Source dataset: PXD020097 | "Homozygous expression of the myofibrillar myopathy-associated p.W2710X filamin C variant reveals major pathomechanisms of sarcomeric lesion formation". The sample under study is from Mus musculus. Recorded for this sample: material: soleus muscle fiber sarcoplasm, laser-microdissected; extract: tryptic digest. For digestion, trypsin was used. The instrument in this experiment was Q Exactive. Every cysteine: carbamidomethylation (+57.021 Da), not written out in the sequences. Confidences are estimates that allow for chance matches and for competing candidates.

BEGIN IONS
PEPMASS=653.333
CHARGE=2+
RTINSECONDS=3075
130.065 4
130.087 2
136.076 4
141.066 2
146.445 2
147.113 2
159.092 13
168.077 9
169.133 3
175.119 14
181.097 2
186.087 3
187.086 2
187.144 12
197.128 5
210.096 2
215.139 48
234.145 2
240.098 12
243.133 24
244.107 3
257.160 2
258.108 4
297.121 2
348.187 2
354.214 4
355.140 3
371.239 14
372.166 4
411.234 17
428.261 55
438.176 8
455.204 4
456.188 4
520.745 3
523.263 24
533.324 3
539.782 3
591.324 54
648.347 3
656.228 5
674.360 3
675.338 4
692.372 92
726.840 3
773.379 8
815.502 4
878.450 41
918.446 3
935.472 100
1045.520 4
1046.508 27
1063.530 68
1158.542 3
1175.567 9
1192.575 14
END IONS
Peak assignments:
| m/z | ion |
|---|---|
| 175.119 | y1+ |
| 371.239 | y3+ |
| 428.261 | y4+ |
| 591.324 | y5+ |
| 692.372 | y6+ |
| 878.450 | y7+ |
| 935.472 | y8+ |
| 1063.530 | y9+ |
| 1192.575 | y10+ |
| 243.133 | b2+ |
| 257.160 | y2-NH3+ |
| 354.214 | y3-NH3+ |
| 411.234 | y4-NH3+ |
| 674.360 | y6-H2O+ |
| 675.338 | y6-NH3+ |
| 918.446 | y8-NH3+ |
| 1045.520 | y9-H2O+ |
| 1046.508 | y9-NH3+ |
| 523.263 | y9-H2O++ |
| 215.139 | a2+ |
| 169.133 | internal PV-CO |
| 186.087 | internal QG |
| 197.128 | internal PV |
| 240.098 | internal EQ-H2O |
| 244.107 | internal GW |
| 258.108 | internal EQ |
| 372.166 | internal QGW |
| 136.076 | imm. Y |
| 159.092 | imm. W |
Peptide call: IEQGWTYGPVR, 0.99
Mods: none
Theoretical neutral mass: 1304.6513 Da
Explained intensity: 86%
Backbone bonds with an ion: 9 of 10
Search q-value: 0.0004
From protein: Ryanodine receptor 1 (Ryr1, E9PZQ0)
Taxon: Mus musculus
Measured neutral mass: 1304.651 Da
Order not fixed by the main ion series: P9-V10